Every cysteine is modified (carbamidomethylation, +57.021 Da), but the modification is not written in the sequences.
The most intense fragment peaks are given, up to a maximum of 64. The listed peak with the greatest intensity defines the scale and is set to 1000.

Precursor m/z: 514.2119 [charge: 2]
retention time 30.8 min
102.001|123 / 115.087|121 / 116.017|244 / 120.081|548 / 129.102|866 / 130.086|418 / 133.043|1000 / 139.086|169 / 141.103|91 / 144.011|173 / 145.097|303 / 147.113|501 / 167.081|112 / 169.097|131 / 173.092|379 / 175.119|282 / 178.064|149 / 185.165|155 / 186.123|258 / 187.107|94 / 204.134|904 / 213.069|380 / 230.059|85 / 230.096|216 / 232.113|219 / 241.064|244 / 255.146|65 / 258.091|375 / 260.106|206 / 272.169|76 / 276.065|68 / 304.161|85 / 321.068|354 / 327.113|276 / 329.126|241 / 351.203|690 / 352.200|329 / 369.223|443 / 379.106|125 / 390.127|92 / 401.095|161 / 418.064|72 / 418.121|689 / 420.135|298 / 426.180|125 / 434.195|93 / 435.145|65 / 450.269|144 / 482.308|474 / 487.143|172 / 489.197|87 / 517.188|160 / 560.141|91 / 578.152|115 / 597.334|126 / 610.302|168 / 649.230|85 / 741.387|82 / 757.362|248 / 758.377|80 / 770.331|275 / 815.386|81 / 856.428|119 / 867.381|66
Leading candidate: CPCCVFGK, confident
Elemental formula: C42H66N12O12S3
Precursor error: +0.7 ppm
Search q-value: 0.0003
Protein match: Opsin Rh1 (ninaE, P06002)
Location: 344-351
Protein's organism: Drosophila melanogaster
Observed mass: 1026.409 Da
Assignments:
102.001|123 "unknown" / 115.087|121 "unknown" / 116.017|244 "unknown" / 120.081|548 "immonium F" / 129.102|866 "y1-18" / 130.086|418 "y1-17" / 133.043|1000 "a1" / 139.086|169 "unknown" / 141.103|91 "unknown" / 144.011|173 "unknown" / 145.097|303 "unknown" / 147.113|501 "y1" / 167.081|112 "unknown" / 169.097|131 "unknown" / 173.092|379 "unknown" / 175.119|282 "unknown" / 178.064|149 "unknown" / 185.165|155 "unknown" / 186.123|258 "y2-18" / 187.107|94 "y2-17" / 204.134|904 "y2" / 213.069|380 "unknown" / 230.059|85 "unknown" / 230.096|216 "a2" / 232.113|219 "CV-28 internal" / 241.064|244 "unknown" / 255.146|65 "unknown" / 258.091|375 "b2" / 260.106|206 "CV internal" / 272.169|76 "unknown" / 276.065|68 "unknown" / 304.161|85 "unknown" / 321.068|354 "CC internal" / 327.113|276 "unknown" / 329.126|241 "unknown" / 351.203|690 "y3" / 352.200|329 "unknown" / 369.223|443 "unknown" / 379.106|125 "unknown" / 390.127|92 "a3" / 401.095|161 "unknown" / 418.064|72 "unknown" / 418.121|689 "b3" / 420.135|298 "CCV internal" / 426.180|125 "unknown" / 434.195|93 "y7^2+" / 435.145|65 "unknown" / 450.269|144 "y4" / 482.308|474 "unknown" / 487.143|172 "unknown" / 489.197|87 "unknown" / 517.188|160 "PCCV internal" / 560.141|91 "b4-18" / 578.152|115 "b4" / 597.334|126 "unknown" / 610.302|168 "y5" / 649.230|85 "unknown" / 741.387|82 "unknown" / 757.362|248 "unknown" / 758.377|80 "unknown" / 770.331|275 "y6" / 815.386|81 "unknown" / 856.428|119 "unknown" / 867.381|66 "y7"
Apparently also in the isolation window: TAVCDIPPR (2+), giving b2 173.092, y1 175.119, y2 272.169, y3 369.223, y4 482.308, y5 597.334, y6 757.362

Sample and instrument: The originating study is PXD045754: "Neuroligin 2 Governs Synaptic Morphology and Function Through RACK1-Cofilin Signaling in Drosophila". Species of origin: Drosophila melanogaster. Protein cleavage by trypsin. Instrument and fragmentation method: Q Exactive, HCD.